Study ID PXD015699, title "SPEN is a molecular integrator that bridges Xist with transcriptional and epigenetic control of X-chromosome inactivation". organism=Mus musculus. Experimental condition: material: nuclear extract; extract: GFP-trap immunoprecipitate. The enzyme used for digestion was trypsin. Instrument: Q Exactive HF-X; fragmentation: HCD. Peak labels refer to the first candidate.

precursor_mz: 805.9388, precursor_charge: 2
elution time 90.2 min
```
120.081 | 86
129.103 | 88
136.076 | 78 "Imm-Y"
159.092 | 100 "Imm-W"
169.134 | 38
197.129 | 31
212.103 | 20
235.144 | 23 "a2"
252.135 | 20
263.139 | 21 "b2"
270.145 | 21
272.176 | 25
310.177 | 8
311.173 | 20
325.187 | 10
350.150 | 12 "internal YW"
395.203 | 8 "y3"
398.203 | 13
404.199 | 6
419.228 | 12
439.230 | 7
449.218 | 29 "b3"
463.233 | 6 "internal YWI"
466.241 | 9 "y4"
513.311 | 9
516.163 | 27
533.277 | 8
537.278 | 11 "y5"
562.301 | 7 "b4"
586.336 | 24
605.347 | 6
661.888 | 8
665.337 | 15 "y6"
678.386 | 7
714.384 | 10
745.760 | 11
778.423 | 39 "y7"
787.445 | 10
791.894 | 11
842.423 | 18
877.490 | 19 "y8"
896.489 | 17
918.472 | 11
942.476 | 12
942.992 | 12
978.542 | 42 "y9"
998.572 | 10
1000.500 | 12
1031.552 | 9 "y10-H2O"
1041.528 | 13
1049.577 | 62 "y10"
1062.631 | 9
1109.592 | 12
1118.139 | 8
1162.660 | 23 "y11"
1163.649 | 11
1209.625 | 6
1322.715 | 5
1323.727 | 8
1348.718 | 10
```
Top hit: VYWIATVIQAAGYR (secure, 99%)
Elemental formula: C77H115N19O19
Precursor error: +0.9 ppm
Matched intensity: 42%
Cleavages seen: 10 of 13
Protein match: Lethal(3)malignant brain tumor-like protein 2 (L3mbtl2, P59178)
Position in protein: 229-242
Neutral mass: 1609.863 Da